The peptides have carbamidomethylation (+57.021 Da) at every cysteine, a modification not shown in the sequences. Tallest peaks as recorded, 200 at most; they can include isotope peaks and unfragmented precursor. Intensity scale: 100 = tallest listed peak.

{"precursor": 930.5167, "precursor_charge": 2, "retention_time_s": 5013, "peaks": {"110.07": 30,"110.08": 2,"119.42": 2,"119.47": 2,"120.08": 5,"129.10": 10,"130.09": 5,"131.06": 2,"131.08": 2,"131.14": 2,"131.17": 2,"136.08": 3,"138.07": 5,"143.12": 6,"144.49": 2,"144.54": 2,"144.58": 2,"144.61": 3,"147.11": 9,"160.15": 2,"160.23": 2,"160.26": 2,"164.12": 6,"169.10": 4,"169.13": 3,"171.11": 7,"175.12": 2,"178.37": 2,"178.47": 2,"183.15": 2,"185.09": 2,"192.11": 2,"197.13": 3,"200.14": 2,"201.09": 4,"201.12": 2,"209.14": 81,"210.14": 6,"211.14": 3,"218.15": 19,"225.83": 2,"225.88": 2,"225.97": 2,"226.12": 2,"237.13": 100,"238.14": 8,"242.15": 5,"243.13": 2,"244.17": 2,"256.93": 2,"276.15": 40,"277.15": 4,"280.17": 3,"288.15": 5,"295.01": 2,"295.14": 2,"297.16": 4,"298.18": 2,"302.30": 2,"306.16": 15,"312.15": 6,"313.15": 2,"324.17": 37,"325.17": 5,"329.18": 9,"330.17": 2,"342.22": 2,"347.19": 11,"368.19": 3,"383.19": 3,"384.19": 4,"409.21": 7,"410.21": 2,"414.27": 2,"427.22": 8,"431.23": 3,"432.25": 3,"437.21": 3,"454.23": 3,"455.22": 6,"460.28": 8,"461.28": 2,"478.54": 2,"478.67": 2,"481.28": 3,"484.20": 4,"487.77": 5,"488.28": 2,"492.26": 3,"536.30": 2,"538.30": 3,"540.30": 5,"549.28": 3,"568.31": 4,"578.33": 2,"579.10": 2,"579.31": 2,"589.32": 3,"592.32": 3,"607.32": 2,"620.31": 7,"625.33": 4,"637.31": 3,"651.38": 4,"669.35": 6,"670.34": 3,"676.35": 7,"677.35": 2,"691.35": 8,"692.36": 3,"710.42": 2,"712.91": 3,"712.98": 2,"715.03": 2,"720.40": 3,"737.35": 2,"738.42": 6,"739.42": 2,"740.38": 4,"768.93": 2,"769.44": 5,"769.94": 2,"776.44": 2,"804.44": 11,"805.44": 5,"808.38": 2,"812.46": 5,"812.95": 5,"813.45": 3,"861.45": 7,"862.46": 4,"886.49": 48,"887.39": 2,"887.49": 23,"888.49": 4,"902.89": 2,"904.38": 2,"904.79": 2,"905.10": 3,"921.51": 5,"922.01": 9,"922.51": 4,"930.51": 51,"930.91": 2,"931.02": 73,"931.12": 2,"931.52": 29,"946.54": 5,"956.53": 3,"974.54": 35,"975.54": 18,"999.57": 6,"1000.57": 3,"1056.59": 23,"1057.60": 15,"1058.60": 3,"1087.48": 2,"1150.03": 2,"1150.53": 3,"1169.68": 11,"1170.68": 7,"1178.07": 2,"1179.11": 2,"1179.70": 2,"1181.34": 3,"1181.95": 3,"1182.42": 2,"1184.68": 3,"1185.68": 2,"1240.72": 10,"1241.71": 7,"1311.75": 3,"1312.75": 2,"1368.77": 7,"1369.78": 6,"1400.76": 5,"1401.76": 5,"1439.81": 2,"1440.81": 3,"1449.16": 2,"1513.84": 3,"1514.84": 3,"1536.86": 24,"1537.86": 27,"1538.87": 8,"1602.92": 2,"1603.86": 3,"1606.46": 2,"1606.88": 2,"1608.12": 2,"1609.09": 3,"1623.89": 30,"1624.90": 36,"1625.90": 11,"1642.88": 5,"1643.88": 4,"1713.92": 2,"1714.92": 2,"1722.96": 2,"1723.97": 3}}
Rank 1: HVSPAGAALGLPLSEIEAK [0.99]
Modified residues: none
Monoisotopic mass: 1859.0153 Da
Mass error: +1.9 ppm
Matched intensity: 80%
Cleavages seen: 18 of 18
From protein: Aicarft impchase bienzyme (ADE10, A0A0F7SIV7)
Residues: 280-298
Taxon: Phaffia rhodozyma
Fragment ions: 147.11 y1 | 218.15 y2 | 347.19 y3 | 460.28 y4 | 589.32 y5 | 676.35 y6 | 886.49 y8 | 999.57 y9 | 1056.59 y10 | 1169.68 y11 | 1240.72 y12 | 1311.75 y13 | 1368.77 y14 | 1439.81 y15 | 720.40 y15^2 | 1536.86 y16 | 768.93 y16^2 | 1623.89 y17 | 812.46 y17^2 | 1722.96 y18 | 237.13 b2 | 324.17 b3 | 492.26 b5 | 549.28 b6 | 620.31 b7 | 691.35 b8 | 804.44 b9 | 861.45 b10 | 431.23 b10^2 | 974.54 b11 | 487.77 b11^2 | 536.30 b12^2 | 1184.68 b13 | 1400.76 b15 | 1513.84 b16 | 1642.88 b17 | 1713.92 b18 | 129.10 y1-H2O | 130.09 y1-NH3 | 200.14 y2-H2O | 201.12 y2-NH3 | 329.18 y3-H2O | 330.17 y3-NH3 | 1606.88 y17-NH3 | 306.16 b3-H2O | 956.53 b11-H2O | 209.14 a2 | 592.32 a7 | 776.44 a9 | 946.54 a11 | 921.51 prec-H2O^2 | 930.51 prec^2 | 143.12 int. LG-CO | 169.10 int. PA | 171.11 int. LG | 183.15 int. LP-CO | 185.09 int. SP | 201.09 int. EA | 211.14 int. LP | 226.12 int. PAG | 242.15 int. ALG | 243.13 int. EI | 280.17 int. PLS-H2O | 297.16 int. PAGA | 298.18 int. PLS | 368.19 int. PAGAA | 427.22 int. PLSE | 481.28 int. PAGAAL | 540.30 int. PLSEI | 669.35 int. PLSEIE | 110.07 immonium H | 210.14 a2 13C | 238.14 b2 13C | 325.17 b3 13C | 461.28 y4 13C | 488.28 b11^2 13C | 670.34 int. PLSEIE 13C | 677.35 y6 13C | 692.36 b8 13C | 805.44 b9 13C | 812.95 y17^2 13C | 813.45 y17^2 13C2 | 862.46 b10 13C | 887.49 y8 13C | 888.49 y8 13C2 | 922.01 prec-H2O^2 13C | 922.51 prec-H2O^2 13C2 | 931.02 prec^2 13C | 931.52 prec^2 13C2 | 975.54 b11 13C | 1000.57 y9 13C | 1057.60 y10 13C | 1058.60 y10 13C2 | 1170.68 y11 13C | 1185.68 b13 13C | 1241.71 y12 13C | 1312.75 y13 13C | 1369.78 y14 13C | 1401.76 b15 13C | 1440.81 y15 13C | 1514.84 b16 13C | 1537.86 y16 13C | 1538.87 y16 13C2 | 1624.90 y17 13C | 1625.90 y17 13C2 | 1643.88 b17 13C | 1714.92 b18 13C | 1723.97 y18 13C

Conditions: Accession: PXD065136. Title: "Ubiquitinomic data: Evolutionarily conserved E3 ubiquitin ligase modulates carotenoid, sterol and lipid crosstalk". Sample source (organism): Phaffia rhodozyma. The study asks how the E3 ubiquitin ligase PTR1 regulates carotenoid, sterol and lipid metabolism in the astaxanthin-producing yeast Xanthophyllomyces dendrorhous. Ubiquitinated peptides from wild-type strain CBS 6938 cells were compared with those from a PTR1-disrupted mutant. Conditions of this sample: strain: CBS 6938; material: cells; time: 12 h culture; extract: K-ε-GG ubiquitin remnant peptide enrichment. Enzyme: trypsin. Spectra were acquired by HCD fragmentation; the instrument was Q Exactive HF-X.